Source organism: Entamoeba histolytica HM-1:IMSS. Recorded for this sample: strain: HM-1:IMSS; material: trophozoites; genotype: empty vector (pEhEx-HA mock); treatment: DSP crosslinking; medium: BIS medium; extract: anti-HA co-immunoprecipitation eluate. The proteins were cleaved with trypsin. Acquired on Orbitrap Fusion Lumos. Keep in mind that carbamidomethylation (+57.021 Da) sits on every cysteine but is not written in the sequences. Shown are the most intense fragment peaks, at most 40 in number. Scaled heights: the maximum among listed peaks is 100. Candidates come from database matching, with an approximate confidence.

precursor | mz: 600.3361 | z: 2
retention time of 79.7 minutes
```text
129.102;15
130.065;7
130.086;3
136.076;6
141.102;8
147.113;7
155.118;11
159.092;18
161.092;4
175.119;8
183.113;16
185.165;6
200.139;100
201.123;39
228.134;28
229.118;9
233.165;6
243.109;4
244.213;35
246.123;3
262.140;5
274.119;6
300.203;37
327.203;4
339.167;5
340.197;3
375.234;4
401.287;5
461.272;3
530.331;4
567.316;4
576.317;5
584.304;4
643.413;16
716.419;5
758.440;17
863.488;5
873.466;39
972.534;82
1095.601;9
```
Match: NIVDDLELLR
Probability: 99%
Competing matches: nothing close
Theoretical neutral mass: 1198.6558 Da; Error: +1.6 ppm; Matched intensity: 59%; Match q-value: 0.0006; Residues whose order the peaks leave open: N1-I2
What each peak is:
- y1, 175.119
- a2, 200.139
- internal DL-CO, 201.123
- b2, 228.134
- internal DL, 229.118
- b3, 327.203
- y3, 401.287
- y4, 530.331
- y5, 643.413
- y6, 758.440
- y7, 873.466
- y8, 972.534